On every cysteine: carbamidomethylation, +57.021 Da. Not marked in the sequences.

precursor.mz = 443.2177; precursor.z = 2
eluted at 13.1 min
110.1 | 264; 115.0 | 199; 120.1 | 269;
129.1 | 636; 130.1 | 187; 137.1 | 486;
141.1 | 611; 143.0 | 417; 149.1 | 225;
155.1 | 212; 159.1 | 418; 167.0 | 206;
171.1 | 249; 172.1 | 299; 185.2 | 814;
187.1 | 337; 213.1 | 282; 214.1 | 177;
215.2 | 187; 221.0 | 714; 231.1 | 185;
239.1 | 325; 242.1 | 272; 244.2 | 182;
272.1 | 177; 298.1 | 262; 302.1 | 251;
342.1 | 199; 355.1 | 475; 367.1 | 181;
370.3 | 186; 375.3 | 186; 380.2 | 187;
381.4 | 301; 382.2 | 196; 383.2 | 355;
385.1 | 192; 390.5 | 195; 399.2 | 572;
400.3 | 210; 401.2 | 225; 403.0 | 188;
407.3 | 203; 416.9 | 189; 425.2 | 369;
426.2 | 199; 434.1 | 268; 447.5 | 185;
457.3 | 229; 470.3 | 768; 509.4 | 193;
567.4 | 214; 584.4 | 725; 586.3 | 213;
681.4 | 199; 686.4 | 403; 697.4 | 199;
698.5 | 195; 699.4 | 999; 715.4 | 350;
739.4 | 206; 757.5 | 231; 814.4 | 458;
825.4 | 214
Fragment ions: 185.2 is y1 +R[Label:13C(6)15N(4)]; 298.1 is y2 +I; 399.2 is y3 +T; 470.3 is y4 +A; 584.4 is y5 +N; 699.4 is y6 +D; 814.4 is y7 +D; 187.1 is b2 +AD; 302.1 is b3 +D; 567.4 is y5-NH3; 681.4 is y6-H2O; 159.1 is a2; 434.1 is p-H2O^2; 400.3 is y3 iso1
Call: ADDNATIR[Label:13C(6)15N(4)] (confidence 99%)
Modified residues: a heavy SILAC label on R8
Elemental formula: C28[13C]6H58N8[15N]4O15
Monoisotopic mass: 884.4227 Da
Cleavages seen: 7 of 7
Taxon: Homo sapiens
Order taken from the database: none

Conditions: Organism: Homo sapiens. The sample: strain: HEK293 Flp-In T-REx; material: whole cell lysate; medium: SILAC DMEM high glucose with 10% dialyzed FBS; time: 72 h after siRNA transfection; silac mix: TRABD siRNA versus non-targeting siRNA. The digest was prepared with trypsin. Instrument and fragmentation method: Orbitrap Ascend, HCD. Fragment tolerance: 0.5 m/z.